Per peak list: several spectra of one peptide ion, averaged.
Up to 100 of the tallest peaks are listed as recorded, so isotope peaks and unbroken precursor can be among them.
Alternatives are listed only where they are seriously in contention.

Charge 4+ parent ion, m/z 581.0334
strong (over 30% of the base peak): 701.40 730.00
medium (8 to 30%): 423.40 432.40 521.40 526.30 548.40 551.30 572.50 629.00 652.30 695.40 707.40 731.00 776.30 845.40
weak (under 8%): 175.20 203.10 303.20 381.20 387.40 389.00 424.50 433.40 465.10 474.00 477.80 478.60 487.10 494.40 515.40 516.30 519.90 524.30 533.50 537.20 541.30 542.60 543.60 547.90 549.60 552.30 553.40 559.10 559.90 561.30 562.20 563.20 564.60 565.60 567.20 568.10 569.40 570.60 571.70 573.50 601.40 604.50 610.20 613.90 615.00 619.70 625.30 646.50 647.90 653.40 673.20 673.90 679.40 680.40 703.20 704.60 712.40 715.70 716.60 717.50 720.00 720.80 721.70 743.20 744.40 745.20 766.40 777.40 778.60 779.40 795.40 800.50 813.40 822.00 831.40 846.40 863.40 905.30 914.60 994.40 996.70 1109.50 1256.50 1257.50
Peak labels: a2 (175.20) | b2 (203.10) | y3 (381.20) | y8^2+ (432.40) | y4 (494.40) | y15-H2O^3+ or y15-NH3^3+ (521.40) | b15^3+ (548.40) | y5 (551.30) | y5 isotope (552.30) | y6 (679.40) | y6 isotope (680.40) | y19-H2O^3+ or y19-NH3^3+ (701.40) | y19^3+ (707.40) | b13^2+ (730.00) | b6 (743.20) | b15^2+ (822.00) | y8-H2O (845.40) | b17^2+ (914.60)
Possible peptides:
#1 AMFDYDKSKDSGLPSQGLSFK (confidence 0.99)
Modifications: none
Elemental formula: C103H157N25O34S
Order not fixed by the main ion series: A1-M2, F3-D6, K7-L13, P14-S15, S19-K21

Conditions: Organism of origin: Rattus norvegicus. Fragmentation: CID. Low-resolution MS/MS; allow 0.5 m/z on fragment masses.